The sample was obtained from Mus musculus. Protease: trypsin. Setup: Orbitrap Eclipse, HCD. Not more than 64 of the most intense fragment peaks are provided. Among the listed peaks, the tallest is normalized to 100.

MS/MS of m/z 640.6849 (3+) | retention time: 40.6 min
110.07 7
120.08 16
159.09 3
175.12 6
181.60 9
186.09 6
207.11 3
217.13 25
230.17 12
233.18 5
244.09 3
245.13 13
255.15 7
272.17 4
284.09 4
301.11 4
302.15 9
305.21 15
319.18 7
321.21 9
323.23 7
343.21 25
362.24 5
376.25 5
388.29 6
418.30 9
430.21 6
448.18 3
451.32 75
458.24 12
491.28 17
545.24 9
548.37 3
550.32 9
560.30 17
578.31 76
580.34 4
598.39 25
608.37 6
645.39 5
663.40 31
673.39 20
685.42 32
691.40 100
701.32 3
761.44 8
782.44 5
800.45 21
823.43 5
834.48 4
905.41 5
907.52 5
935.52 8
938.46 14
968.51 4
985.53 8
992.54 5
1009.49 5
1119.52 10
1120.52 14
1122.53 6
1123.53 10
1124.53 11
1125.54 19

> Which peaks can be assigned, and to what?
ion	m/z
imm F	120.08
int(GQ)	186.09
int(PF-CO)	217.13
int(QD)	244.09
int(PF)	245.13
int(GQD)	301.11
int(PFG)	302.15
cleaved tag	305.21
b1	362.24
int(PFGQ)	430.21
int(FGQD)	448.18
y1	451.32
b2	491.28
int(PFGQD)	545.24
a3	550.32
b3-H2O	560.30
b3	578.31
y2	598.39
a4	663.40
b4-H2O	673.39
y3	685.42
b4	691.40
y4-H2O	782.44
y4	800.45
a6	907.52
b6	935.52
y6-NH3	968.51
y6	985.53
b7	992.54

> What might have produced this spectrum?
[+304.2071]-GESLPFGQDSFK[+304.2071]
ID confidence: very strong